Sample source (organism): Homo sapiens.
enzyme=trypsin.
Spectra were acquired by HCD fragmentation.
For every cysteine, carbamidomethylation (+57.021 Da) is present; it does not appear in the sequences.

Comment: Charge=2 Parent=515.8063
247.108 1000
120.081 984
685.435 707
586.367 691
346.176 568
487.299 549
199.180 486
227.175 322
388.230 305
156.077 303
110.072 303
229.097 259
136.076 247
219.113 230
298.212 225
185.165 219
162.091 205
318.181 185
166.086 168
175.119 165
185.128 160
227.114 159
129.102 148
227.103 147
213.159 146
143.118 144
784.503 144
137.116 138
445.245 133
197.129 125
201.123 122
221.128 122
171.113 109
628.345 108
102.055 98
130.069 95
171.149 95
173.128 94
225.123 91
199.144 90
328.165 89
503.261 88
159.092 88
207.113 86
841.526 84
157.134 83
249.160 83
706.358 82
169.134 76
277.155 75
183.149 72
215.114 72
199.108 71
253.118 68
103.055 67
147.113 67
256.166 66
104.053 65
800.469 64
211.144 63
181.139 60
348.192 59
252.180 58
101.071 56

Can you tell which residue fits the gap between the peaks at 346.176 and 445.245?
The observed gap, 99.069, agrees with the residue mass of valine (V), 99.068.

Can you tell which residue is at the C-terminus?
R = arginine.

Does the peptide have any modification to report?
Yes, it has acetylation on the N-terminus.

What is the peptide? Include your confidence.
[Acetyl]-FGVVVVGVGR
Est. probability: 99%

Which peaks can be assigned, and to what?
247.108 = b2; 120.081 = immonium F; 685.435 = y7; 586.367 = y6; 346.176 = b3; 487.299 = y5; 388.230 = y4; 229.097 = b2-H2O; 219.113 = a2; 298.212 = int(VVV); 162.091 = a1; 318.181 = a3; 175.119 = y1; 784.503 = y8; 445.245 = b4; 171.149 = int(VV-CO); 199.144 = int(VV); 328.165 = b3-H2O; 841.526 = y9; 215.114 = y2-NH3; 256.166 = int(GVV)